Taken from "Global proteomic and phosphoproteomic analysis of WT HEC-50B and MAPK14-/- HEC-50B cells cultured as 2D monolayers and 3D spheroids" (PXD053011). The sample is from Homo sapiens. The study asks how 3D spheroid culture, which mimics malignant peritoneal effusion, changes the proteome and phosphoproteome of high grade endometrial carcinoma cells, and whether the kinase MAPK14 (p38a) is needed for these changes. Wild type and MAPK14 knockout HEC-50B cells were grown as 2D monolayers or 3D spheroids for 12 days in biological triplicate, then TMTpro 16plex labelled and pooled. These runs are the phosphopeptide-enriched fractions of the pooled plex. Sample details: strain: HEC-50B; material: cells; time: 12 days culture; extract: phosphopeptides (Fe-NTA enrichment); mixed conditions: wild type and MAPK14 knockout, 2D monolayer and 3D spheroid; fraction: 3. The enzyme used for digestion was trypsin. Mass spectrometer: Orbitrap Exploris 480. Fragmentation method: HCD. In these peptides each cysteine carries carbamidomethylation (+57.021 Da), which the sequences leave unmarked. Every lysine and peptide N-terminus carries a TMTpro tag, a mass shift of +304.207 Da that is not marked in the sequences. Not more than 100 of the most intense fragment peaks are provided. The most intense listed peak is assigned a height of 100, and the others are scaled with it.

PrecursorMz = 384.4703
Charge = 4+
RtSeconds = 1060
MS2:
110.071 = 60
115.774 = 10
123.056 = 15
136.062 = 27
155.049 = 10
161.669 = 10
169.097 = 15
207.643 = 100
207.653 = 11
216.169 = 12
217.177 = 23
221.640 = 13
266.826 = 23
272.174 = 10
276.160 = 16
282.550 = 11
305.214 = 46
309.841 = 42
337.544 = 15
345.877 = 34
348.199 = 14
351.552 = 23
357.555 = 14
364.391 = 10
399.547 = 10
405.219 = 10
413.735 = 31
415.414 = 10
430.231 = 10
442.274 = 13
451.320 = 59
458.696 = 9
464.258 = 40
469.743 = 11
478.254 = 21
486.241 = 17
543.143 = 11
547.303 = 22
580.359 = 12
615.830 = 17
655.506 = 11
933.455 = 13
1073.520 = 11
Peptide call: HNRNEEK
ID confidence: strong, 95%
Could also be: none
Molecular formula: C52[13C]14H109N17[15N]4O20
Theoretical neutral mass: 1533.8509 Da
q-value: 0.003
Measured neutral mass: 1533.852 Da
Interpreted peaks:
* 110.07 = H immonium
* 221.64 = b1^2+
* 276.16 = b4^3+
* 305.21 = tag ion
* 348.20 = b3-17^2+
* 405.22 = b4-17^2+
* 413.74 = b4^2+
* 442.27 = b1
* 451.32 = y1
* 469.74 = b5-17^2+
* 478.25 = b5^2+
* 547.30 = y6^2+
* 580.36 = y2